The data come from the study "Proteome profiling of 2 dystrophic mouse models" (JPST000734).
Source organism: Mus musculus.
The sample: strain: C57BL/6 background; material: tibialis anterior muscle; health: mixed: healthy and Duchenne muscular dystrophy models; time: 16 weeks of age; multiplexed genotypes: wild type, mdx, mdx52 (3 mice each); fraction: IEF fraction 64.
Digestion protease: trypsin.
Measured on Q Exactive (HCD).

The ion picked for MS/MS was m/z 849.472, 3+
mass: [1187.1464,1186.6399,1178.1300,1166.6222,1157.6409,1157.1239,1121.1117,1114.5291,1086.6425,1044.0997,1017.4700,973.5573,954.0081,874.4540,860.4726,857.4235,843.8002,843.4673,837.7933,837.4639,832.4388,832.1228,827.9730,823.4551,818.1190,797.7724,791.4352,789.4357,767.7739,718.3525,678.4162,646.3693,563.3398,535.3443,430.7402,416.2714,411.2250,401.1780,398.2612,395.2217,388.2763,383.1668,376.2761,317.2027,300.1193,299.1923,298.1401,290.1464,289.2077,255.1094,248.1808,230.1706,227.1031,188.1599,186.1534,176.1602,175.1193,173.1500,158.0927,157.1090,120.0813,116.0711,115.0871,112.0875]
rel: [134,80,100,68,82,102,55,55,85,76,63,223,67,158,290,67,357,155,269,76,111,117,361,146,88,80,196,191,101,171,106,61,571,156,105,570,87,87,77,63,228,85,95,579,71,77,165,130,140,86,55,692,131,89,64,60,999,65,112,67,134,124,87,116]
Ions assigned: 112.0875 is imm(R-17), 120.0813 is imm(F), 157.1090 is y1-18, 158.0927 is y1-17, 175.1193 is y1, 227.1031 is int. PE, 230.1706 is intact tag, 289.2077 is a1, 290.1464 is y2, 298.1401 is int. PEA, 300.1193 is int. PSD, 317.2027 is b1, 388.2763 is a2, 398.2612 is b2-18, 401.1780 is y3-18, 411.2250 is int. PEAI, 416.2714 is b2, 535.3443 is a3, 563.3398 is b3, 678.4162 is b10(2+), 789.4357 is b5, 827.9730 is b13(2+), 843.4673 is parent-18(3+), 843.8002 is parent-17(3+), 860.4726 is b6, 874.4540 is y7-18, 973.5573 is b7, 1086.6425 is b8, 1178.1300 is b19-17(2+), 1186.6399 is b19(2+), 1187.1464 is b19(2+) M+1
Peptide call: (+229.16)-SVFPEAIIIRPSDIFGREDR (almost certain, 99%)
Theoretical neutral mass: 2545.3856 Da
Matched intensity: 70%
Bonds covered: 11 of 19
Source protein: NADH dehydrogenase [ubiquinone] 1 alpha subcomplex subunit 9, mitochondrial (Ndufa9, Q9DC69)
Precursor neutral mass: 2545.394 Da
Stretches of unproven order: P4-E5, I9-R10, P11-D13, I14-E18